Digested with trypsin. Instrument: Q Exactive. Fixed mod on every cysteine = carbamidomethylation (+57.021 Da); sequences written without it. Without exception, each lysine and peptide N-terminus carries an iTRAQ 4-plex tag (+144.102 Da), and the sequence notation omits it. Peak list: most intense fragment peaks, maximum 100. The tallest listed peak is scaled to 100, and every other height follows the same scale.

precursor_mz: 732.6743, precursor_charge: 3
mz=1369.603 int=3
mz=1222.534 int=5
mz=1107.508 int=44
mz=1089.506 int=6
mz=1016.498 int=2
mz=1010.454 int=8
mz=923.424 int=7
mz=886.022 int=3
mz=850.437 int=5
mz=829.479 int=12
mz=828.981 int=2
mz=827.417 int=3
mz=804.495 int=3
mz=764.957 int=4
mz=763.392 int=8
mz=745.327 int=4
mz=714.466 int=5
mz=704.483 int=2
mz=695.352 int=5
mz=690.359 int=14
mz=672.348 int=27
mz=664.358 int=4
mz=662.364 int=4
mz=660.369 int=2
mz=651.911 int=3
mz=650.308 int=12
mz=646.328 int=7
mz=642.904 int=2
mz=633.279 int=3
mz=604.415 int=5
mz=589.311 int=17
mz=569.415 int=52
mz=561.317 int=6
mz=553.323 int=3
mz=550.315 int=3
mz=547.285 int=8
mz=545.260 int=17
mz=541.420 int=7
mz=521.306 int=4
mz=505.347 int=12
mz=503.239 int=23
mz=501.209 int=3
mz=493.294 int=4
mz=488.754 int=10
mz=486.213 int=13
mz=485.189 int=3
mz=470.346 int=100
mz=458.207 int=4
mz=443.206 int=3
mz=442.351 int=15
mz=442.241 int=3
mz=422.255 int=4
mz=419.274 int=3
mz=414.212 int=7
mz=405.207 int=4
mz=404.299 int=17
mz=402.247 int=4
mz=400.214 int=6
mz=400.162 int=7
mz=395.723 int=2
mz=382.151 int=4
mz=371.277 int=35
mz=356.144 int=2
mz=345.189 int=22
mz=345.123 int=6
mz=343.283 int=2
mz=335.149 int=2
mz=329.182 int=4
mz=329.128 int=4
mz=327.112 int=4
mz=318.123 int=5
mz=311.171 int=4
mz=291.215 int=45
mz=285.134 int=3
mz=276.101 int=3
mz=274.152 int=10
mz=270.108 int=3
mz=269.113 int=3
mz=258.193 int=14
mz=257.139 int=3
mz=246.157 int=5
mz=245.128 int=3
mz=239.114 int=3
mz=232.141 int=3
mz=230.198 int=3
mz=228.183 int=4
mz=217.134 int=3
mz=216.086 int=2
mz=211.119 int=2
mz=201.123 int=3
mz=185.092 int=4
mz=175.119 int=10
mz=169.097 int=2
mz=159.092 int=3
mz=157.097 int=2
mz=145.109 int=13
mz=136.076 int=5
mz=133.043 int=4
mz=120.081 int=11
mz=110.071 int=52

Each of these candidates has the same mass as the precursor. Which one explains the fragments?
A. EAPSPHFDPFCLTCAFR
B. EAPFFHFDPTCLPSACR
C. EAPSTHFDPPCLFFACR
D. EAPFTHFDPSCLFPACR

Selected: D, EAPFTHFDPSCLFPACR.

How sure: 0.99
Explained peaks: 110.071 is Imm-H, 120.081 is Imm-F, 133.043 is Imm-C(cam), 145.109 is whole tag, 175.119 is y1, 246.157 is a1, 274.152 is b1, 318.123 is y2-NH3, 327.112 is int. PSC-H2O, 329.128 is int. PAC, 335.149 is y2, 345.123 is int. PSC, 345.189 is b2, 400.162 is int. HFD, 405.207 is b6-H2O++, 414.212 is b6++, 442.241 is b3, 458.207 is int. PSCL, 486.213 is y4-NH3, 501.209 is int. THFD, 503.239 is y4, 545.260 is b8++, 561.317 is a4, 589.311 is b4, 633.279 is y5-NH3, 650.308 is y5, 662.364 is a5, 672.348 is b5-H2O, 690.359 is b5, 745.327 is y12-NH3++, 763.392 is y6, 827.417 is b6, 923.424 is y7, 1010.454 is y8, 1089.506 is b8, 1107.508 is y9, 1222.534 is y10, 1369.603 is y11